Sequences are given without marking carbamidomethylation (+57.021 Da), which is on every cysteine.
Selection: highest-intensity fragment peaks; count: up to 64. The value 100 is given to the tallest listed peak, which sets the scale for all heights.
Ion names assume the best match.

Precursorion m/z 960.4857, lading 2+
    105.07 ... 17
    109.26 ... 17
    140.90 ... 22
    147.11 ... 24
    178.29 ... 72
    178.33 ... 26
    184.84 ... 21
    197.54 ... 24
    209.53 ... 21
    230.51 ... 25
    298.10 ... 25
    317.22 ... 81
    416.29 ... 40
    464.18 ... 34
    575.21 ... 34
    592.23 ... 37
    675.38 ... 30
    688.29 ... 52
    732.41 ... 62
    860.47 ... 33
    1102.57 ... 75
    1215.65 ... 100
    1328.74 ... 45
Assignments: 147.11 is y1 | 317.22 is y3 | 416.29 is y4 | 464.18 is b4 | 575.21 is b5-NH3 | 592.23 is b5 | 675.38 is y6 | 688.29 is b6-NH3 | 732.41 is y7 | 860.47 is y8 | 1102.57 is y10 | 1215.65 is y11 | 1328.74 is y12
Top hit: DSNFQIINQQGCVVGLK [99%]
Mods: only the fixed ones
Chemical formula: C82H134N24O27S
Theoretical neutral mass: 1918.9571 Da
Precursor mass error: -0.1 ppm
Intensity explained: 71%
Precursor neutral mass: 1918.957 Da

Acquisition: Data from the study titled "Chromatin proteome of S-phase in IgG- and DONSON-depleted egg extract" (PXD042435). The sample was sourced from Xenopus laevis. Sample details: material: egg extract replicating chromatin; fraction: band 09. The protein sample was treated with trypsin for digestion. The instrument in this experiment was Orbitrap Fusion Lumos.